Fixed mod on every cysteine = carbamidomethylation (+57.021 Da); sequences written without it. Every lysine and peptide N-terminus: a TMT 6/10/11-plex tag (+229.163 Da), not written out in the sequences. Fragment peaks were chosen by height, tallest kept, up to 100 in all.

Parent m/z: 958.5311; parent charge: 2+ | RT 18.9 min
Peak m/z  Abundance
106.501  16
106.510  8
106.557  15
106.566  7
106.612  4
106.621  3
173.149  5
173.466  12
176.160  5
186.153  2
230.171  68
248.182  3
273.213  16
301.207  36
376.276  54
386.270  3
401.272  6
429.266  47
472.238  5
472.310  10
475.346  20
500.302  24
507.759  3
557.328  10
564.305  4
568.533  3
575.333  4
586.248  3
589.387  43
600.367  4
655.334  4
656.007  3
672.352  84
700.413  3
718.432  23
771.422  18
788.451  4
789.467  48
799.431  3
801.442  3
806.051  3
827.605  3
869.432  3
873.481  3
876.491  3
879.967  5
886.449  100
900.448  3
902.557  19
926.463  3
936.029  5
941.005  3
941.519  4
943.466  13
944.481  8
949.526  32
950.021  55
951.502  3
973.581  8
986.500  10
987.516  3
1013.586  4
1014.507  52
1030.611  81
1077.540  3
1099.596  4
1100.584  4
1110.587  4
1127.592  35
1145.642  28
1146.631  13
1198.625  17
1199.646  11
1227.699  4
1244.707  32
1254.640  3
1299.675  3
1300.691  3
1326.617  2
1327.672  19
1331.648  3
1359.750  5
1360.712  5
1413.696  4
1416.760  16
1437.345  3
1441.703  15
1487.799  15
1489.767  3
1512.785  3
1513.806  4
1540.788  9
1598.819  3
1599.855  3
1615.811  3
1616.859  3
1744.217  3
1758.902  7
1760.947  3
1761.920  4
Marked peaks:
ion	m/z
intact tag	230.17
a1	273.21
b1	301.21
y1	376.28
a2	401.27
b2	429.27
a3	472.31
y2	475.35
b3	500.30
b4	557.33
y3	589.39
b5-NH3	655.33
b5	672.35
y4-H2O	700.41
y4	718.43
b6	771.42
y5	789.47
y14-H2O++	799.43
b7-NH3	869.43
b7	886.45
y6	902.56
b8	943.47
prec-H2O++	949.53
prec-NH3++	950.02
y7	973.58
y8-NH3	1013.59
b9	1014.51
y8	1030.61
a10	1099.60
b10	1127.59
y9	1145.64
b11	1198.63
y10	1244.71
a12	1299.68
b12	1327.67
y11	1359.75
y12	1416.76
b13	1441.70
y13	1487.80
a14	1512.79
b14	1540.79
y14-NH3	1598.82
Suggested sequence: AQAGDVDGAIAENVK
Conf.: 0.99
Next best: none found
Formula: C76[13C]8H140N20[15N]2O28
Calculated mass: 1915.0417 Da
Precursor mass error: +3.1 ppm
Intensity explained: 80%
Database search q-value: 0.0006
Neutral mass: 1915.048 Da
Order not fixed by the main ion series: none

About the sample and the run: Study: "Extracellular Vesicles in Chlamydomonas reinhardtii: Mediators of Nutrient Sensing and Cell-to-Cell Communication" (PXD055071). The sample was obtained from Chlamydomonas reinhardtii. The sample: material: extracellular vesicles from culture medium. Peptides were produced with trypsin as the protease. Precursors were fragmented using HCD; instrument: Orbitrap Fusion.